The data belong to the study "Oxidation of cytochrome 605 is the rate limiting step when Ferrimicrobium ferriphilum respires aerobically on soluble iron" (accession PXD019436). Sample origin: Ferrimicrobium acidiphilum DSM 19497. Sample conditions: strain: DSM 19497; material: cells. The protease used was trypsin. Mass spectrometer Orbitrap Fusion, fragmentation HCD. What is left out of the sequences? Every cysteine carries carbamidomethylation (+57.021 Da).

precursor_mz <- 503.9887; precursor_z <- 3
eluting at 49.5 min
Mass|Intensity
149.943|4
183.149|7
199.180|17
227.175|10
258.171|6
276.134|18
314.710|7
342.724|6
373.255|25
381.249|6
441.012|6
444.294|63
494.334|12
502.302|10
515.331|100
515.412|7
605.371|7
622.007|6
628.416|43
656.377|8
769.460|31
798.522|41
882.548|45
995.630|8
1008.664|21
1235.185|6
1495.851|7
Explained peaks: y_3 +VVR (373.255), y_4 +A (444.294), y_5 +A (515.331), y_5^2 (258.171), y_6 +L (628.416), y_6^2 (314.710), y_8 +GL (798.522), y_10 +PI (1008.664), b_2 +LI (227.175), b_4 +FQ (502.302), b_7 +PIG (769.460), b_8 +L (882.548), b_9 +L (995.630), a_2 (199.180), int FQ (276.134), int PIGL (381.249), int PIGLL (494.334)
Hits:
#1 LIFQPIGLLAAVVR: 99%
Elemental formula: C73H124N18O16; Calculated monoisotopic mass: 1508.9443 Da; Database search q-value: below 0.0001; Organism: Ferrimicrobium acidiphilum; Observed mass: 1508.944 Da